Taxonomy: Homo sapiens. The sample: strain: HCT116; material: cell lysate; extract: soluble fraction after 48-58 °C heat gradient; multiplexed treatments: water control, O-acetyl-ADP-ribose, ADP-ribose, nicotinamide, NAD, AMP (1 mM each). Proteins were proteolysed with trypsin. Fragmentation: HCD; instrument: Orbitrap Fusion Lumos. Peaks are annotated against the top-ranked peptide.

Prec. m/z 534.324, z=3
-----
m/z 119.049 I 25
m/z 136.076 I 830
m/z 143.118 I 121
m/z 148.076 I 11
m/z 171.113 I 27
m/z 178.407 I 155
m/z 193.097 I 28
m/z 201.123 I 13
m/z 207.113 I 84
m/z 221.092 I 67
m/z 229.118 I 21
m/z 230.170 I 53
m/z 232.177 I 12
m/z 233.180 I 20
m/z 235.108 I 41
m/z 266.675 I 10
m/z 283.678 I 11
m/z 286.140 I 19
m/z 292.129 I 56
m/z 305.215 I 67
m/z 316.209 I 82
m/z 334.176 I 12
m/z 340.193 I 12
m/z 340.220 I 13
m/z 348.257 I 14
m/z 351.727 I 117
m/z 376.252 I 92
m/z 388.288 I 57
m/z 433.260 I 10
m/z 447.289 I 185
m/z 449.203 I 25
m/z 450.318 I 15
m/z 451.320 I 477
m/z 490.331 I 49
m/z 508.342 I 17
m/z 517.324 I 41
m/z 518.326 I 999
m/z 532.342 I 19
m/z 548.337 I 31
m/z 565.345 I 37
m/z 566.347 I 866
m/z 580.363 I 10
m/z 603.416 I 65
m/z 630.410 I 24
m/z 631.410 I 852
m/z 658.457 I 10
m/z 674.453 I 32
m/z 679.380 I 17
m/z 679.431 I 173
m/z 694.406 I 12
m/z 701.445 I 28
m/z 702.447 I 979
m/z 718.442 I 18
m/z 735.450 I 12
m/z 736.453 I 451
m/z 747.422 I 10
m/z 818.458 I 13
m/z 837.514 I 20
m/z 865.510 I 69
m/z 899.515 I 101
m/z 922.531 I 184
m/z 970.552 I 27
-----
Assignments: 451.320 is y1, 566.347 is y2, 283.678 is y2++, 679.431 is y3, 340.220 is y3++, 736.453 is y4, 899.515 is y5, 970.552 is y6, 376.252 is b1, 447.289 is b2, 518.326 is b3, 631.410 is b4, 702.447 is b5, 865.510 is b6, 922.531 is b7, 548.337 is y2-H2O, 718.442 is y4-H2O, 348.257 is a1, 490.331 is a3, 603.416 is a4, 674.453 is a5, 837.514 is a6, 143.118 is internal GL-CO, 171.113 is internal GL, 193.097 is internal YG-CO, 201.123 is internal LD-CO, 207.113 is internal AY-CO, 221.092 is internal YG, 229.118 is internal LD, 235.108 is internal AY, 286.140 is internal GLD, 292.129 is internal AYG, 334.176 is internal YGL, 449.203 is internal YGLD, 136.076 is immonium Y, 305.215 is tag ion
Hits:
1. [+304.2071]-AAALAYGLDK[+304.2071], 0.50
2. [+304.2071]-AAAIAYGLDK[+304.2071], 0.50
The sequence fits with Ile and with Leu.